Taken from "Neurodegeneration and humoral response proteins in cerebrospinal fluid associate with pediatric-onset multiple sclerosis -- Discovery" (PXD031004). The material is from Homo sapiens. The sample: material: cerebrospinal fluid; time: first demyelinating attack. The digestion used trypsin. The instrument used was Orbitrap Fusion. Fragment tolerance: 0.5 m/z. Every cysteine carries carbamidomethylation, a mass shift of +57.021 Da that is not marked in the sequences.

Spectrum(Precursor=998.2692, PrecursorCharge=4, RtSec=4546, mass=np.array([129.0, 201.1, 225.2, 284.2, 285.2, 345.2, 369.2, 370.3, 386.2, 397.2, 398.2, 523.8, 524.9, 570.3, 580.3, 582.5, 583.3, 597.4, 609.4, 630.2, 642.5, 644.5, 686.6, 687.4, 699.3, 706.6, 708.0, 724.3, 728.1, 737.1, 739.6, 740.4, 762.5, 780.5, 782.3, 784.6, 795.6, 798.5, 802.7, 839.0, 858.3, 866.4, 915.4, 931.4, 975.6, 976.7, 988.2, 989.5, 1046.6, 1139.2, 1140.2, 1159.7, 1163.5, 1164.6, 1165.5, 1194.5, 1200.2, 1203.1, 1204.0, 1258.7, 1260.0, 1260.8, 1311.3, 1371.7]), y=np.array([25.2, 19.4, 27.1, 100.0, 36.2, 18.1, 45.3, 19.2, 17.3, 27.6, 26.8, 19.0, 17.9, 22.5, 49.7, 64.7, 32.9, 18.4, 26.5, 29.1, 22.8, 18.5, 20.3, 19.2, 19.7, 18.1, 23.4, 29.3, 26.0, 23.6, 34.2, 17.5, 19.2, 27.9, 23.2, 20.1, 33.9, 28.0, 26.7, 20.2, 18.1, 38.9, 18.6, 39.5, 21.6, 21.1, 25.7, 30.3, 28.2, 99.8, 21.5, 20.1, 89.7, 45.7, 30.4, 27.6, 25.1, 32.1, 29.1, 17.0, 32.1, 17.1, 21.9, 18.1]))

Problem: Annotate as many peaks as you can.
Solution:
129.0: a2
523.8: b10^2
580.3: b11^2 or b6-17
597.4: b6
630.2: b12^2
686.6: b13^2
737.1: b14^2
739.6: y6
802.7: y21^3
858.3: b16^2
931.4: y16^2
988.2: y17^2
989.5: y8
1046.6: b10
1159.7: b11
1203.1: y21^2
1258.7: b12
1260.0: y22^2
1371.7: b13 or b26^2

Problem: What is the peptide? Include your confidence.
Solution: GVQIQAHPSQLVLTLEGEDLGELDKAMQHISYLNSR
P(correct): 0.99

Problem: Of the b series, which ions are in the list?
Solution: b6, b10, b11, b12, b13, b14 and b16.

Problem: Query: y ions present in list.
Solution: y6, y8, y16, y17, y21 and y22.